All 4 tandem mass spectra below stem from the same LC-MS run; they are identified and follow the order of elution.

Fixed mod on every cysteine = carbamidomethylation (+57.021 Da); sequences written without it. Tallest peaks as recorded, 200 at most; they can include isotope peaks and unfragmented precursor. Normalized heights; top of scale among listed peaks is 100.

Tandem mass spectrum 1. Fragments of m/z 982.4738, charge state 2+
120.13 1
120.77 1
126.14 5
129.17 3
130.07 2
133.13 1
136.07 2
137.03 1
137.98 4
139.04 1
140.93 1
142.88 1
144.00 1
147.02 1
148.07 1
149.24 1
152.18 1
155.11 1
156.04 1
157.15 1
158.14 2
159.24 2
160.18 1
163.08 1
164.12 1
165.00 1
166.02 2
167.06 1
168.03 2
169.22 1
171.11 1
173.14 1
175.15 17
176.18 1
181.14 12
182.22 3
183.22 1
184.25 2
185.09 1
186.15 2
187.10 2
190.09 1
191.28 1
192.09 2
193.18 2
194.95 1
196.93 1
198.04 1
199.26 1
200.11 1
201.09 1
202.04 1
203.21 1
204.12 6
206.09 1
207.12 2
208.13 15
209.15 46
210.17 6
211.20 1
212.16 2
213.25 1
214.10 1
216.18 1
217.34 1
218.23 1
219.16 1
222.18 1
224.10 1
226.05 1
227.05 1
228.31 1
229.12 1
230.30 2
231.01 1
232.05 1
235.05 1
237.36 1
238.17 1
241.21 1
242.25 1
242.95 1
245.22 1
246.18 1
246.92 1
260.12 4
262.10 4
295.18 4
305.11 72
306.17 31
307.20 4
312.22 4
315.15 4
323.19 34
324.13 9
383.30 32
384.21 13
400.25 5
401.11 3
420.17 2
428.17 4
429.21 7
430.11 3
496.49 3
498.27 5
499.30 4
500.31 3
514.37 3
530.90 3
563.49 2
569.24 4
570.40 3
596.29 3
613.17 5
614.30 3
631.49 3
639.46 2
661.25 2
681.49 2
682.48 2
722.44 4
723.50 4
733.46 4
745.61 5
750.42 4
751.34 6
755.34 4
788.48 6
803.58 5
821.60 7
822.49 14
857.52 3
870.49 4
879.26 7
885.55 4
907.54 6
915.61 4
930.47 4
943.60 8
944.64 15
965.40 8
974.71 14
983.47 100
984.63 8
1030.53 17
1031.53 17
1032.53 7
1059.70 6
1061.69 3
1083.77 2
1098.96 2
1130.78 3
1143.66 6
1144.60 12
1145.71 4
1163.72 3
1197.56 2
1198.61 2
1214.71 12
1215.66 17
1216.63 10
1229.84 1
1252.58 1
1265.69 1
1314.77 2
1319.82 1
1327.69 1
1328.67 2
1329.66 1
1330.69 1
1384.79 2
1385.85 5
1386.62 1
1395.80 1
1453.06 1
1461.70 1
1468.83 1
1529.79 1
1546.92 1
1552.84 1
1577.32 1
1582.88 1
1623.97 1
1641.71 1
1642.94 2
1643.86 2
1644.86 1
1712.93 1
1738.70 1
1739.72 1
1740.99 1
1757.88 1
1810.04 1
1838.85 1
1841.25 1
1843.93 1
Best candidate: HANPCGIAISSTSVADAHR (prob. 99%)
Error: +0.0 ppm
Share of listed intensity explained: 33%
Fragment matches:
mz,ion
305.11,b3-H2O
209.15,b2
323.19,b3
383.30,y3
1030.53,y10
175.15,y1
1214.71,y12
181.14,a2
943.60,y9
1143.66,y11
498.27,y4
750.42,b7
755.34,y7
312.22,y2
733.46,b7-NH3
569.24,y5
722.44,a7
420.17,b4
1197.56,y12-NH3
1384.79,y14
158.14,y1-NH3

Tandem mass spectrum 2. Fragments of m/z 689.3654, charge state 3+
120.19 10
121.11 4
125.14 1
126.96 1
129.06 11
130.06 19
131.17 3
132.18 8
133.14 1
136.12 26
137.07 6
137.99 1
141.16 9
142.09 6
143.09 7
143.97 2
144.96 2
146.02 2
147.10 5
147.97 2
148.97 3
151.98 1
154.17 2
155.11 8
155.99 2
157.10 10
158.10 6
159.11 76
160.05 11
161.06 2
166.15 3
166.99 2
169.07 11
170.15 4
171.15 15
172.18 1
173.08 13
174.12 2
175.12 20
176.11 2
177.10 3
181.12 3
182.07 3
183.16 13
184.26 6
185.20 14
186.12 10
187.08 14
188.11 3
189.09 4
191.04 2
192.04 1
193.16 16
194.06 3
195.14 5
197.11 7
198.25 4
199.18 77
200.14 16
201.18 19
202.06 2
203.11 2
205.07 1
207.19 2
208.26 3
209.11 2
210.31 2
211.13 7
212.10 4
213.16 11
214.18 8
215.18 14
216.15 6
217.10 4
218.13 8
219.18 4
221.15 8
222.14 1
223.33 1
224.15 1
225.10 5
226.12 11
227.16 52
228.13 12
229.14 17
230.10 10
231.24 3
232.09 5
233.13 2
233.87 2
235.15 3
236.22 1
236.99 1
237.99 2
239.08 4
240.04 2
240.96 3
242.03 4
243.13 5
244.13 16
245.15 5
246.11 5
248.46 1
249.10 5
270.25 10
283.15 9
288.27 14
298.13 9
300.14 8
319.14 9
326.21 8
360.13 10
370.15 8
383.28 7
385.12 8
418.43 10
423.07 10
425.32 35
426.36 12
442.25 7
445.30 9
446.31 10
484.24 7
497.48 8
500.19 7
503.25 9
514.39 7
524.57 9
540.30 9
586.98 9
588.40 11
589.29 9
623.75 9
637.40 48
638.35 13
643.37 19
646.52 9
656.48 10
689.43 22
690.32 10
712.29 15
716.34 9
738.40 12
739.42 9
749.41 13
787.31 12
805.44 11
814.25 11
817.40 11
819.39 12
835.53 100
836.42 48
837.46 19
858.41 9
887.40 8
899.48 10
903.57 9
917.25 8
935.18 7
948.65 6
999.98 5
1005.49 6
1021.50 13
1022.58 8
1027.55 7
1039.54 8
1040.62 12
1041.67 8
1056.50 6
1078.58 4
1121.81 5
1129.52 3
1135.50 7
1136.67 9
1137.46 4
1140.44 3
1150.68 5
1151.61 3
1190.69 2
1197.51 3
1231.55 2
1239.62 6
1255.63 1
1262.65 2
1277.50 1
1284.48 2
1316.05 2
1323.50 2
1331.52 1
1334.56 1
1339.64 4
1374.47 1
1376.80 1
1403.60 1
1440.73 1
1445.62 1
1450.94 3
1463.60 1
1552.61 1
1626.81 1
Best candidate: ILLTQGTGFNWPTPDHLR (prob. 99%)
Error: -0.1 ppm
Share of listed intensity explained: 35%
Fragment matches:
mz,ion
835.53,y7
199.18,a2
159.11,imm W
227.16,b2
637.40,y5
836.42,y7 13C
425.32,y3
175.12,y1
288.27,y2
1021.50,y8
749.41,y13^2
638.35,y5 13C
738.40,y6
426.36,y3 13C
213.16,y3^2
418.43,y7^2
270.25,y2-H2O
120.19,imm F
540.30,y4
1022.58,y8 13C
1339.64,y11
1440.73,y12

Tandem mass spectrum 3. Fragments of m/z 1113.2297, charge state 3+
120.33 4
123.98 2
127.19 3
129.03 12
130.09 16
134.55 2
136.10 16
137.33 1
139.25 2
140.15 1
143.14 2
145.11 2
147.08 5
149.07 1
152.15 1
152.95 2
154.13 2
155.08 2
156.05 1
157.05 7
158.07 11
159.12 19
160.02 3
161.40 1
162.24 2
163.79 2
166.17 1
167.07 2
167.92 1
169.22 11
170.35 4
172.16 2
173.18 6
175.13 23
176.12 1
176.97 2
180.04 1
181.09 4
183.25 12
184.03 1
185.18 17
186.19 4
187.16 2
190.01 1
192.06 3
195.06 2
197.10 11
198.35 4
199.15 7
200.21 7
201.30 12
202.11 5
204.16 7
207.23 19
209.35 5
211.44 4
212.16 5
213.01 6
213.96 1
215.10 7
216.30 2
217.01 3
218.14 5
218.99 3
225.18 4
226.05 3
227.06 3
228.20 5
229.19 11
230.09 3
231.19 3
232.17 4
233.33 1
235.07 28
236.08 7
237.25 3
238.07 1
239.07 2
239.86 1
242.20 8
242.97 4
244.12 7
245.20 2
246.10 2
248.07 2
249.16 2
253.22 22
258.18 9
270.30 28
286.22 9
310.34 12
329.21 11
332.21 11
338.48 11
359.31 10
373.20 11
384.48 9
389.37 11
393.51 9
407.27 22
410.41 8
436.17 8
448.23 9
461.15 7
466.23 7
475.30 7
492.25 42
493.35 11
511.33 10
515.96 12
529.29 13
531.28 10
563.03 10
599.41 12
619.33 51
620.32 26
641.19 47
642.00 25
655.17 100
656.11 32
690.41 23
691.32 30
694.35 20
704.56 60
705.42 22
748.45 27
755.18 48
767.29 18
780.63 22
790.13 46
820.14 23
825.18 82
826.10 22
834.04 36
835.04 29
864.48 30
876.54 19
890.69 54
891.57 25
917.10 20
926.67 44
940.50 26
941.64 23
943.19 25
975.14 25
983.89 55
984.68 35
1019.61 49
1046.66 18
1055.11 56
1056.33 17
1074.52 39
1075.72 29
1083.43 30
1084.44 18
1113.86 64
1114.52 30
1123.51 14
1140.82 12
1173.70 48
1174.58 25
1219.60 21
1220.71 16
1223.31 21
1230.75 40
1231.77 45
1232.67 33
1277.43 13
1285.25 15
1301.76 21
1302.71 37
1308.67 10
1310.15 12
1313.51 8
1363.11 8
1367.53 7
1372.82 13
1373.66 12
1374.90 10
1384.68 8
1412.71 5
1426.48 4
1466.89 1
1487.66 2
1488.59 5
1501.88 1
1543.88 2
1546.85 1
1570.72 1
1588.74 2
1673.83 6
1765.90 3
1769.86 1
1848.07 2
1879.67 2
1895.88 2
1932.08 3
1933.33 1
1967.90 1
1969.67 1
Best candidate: LRHPDEPAGTPHVTSALADAAGPVIAVSDWMR (prob. 99%)
Error: -0.0 ppm
Share of listed intensity explained: 37%
Fragment matches:
mz,ion
655.17,b12^2
704.56,b13^2
983.89,b19^2
890.69,b17^2
619.33,b5
1173.70,y10
755.18,b14^2 or b23^3
492.25,y3
1230.75,y11
1074.52,b10
834.04,b16^2
1083.43,b22^2
864.48,y7
1075.72,b10 13C
270.30,b2
748.45,b6
620.32,b5 13C
1174.58,y10 13C
175.13,y1
253.22,b2-NH3
407.27,b3
1301.76,y12
917.10,b18-H2O^2
694.35,y5
159.12,imm W
136.10,b2^2
1372.82,y13
1373.66,y13 13C
310.34,b5^2
493.35,y3 13C
158.07,y1-NH3
1308.67,b12
242.20,a2
157.05,y1-H2O
475.30,y3-NH3
204.16,b3^2

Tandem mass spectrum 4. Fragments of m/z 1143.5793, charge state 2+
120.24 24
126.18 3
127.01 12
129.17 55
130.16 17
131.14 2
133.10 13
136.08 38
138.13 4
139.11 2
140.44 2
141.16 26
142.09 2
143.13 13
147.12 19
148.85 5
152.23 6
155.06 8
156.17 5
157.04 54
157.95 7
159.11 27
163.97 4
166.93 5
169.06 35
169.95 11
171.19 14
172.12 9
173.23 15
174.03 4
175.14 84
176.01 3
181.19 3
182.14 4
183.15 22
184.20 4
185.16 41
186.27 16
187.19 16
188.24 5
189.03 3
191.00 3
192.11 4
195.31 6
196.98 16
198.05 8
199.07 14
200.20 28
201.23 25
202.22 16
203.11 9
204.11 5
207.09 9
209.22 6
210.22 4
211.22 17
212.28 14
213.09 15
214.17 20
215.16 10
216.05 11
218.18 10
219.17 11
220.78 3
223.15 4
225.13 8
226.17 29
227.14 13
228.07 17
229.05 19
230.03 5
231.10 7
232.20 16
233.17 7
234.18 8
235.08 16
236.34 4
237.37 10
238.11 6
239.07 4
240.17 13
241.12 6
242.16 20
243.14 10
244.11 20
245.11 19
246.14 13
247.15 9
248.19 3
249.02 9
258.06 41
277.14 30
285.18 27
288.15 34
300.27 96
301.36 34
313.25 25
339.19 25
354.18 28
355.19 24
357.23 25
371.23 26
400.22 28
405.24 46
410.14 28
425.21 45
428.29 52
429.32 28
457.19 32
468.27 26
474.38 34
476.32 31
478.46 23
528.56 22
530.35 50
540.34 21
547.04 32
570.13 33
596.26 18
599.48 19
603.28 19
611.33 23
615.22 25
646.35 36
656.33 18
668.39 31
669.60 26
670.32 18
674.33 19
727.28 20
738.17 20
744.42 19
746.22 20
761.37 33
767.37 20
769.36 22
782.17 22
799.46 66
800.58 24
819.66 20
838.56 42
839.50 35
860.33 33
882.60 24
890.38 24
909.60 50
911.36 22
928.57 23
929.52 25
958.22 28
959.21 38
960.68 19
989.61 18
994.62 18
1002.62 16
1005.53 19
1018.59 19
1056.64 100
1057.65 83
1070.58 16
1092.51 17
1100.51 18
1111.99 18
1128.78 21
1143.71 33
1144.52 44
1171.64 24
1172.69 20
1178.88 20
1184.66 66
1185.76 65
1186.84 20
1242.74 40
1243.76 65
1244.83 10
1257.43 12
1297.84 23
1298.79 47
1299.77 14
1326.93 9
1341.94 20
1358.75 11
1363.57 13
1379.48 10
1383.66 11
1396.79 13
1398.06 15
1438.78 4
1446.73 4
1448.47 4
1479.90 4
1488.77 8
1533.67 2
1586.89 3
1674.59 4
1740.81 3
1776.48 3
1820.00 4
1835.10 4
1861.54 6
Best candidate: AIDAPAGSDFVADFAGLGSVHLR (prob. 99%)
Error: +0.0 ppm
Share of listed intensity explained: 21%
Fragment matches:
mz,ion
1056.64,y10
300.27,b3
175.14,y1
1057.65,y10 13C
157.04,a2 or y1-H2O
909.60,y9
425.21,y3
838.56,y8
185.16,b2
1242.74,y12
288.15,y2
668.39,y6
468.27,b5
371.23,b4
1171.64,y11
120.24,imm F
611.33,y5
1172.69,y11 13C
596.26,b7
1488.77,y14
1586.89,y15-NH3

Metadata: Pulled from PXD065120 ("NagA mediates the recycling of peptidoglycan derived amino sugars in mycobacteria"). The sample was prepared from Mycolicibacterium smegmatis. Recorded for this sample: material: whole cells; medium: Middlebrook 7H9; time: mid-exponential phase (OD600 0.8); genotype: wild type. The protein sample was treated with trypsin for digestion. These spectra were measured on Orbitrap Fusion. Low-resolution MS/MS; allow 0.5 m/z on fragment masses.